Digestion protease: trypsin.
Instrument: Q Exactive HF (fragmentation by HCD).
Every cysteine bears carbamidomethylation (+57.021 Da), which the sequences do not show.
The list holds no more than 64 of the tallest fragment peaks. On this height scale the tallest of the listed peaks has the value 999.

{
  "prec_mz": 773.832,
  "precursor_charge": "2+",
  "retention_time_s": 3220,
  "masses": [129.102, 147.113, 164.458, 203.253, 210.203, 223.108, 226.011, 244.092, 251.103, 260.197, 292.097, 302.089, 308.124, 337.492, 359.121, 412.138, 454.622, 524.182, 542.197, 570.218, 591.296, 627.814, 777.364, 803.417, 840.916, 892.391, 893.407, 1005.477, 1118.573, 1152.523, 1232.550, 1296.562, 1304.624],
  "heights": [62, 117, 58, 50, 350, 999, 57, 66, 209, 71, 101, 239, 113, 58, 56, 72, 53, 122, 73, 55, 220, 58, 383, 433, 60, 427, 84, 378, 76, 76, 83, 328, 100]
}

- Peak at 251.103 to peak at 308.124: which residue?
  The difference is 57.021, which corresponds to glycine (G), residue mass 57.021.

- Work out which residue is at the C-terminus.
  The residue is lysine (K).

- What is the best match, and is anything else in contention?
  SYGSM[+15.9949]LDGESDELK 99%

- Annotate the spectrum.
  129.102 y1-H2O
147.113 y1
223.108 a2
251.103 b2
260.197 y2
292.097 int GSM[+15.9949]
308.124 b3
524.182 b5-H2O
542.197 b5
591.296 y5
777.364 y7
892.391 y8
1005.477 y9
1296.562 y12